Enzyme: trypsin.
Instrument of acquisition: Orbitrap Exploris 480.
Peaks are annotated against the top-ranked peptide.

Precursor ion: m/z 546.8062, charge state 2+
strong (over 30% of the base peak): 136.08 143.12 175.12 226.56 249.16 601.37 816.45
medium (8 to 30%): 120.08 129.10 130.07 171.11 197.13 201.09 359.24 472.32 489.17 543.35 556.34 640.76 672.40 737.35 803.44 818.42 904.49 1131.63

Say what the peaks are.
175.12: y1 +R, 359.24: y3 +AI, 472.32: y4 +I, 543.35: y5 +A, 816.45: y8 +GTD, 249.16: a2, 143.12: internal-LG-CO, 171.11: internal-LG, 136.08: Imm-Y

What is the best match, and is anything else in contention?
YLGTDAIAIR (prob. 99%)

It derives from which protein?
mRNA 3'-end-processing protein RNA14 (FOMPIDRAFT_1163712, S8FN90, Fomitopsis schrenkii), residues 630 to 639; it is shared, with other genes numbering 1.

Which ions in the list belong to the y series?
y1, y3, y4, y5 and y8.

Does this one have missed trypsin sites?
No, none.

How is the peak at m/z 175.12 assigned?
The peak at m/z 175.12 is y1: the last residue (R), charge 1+.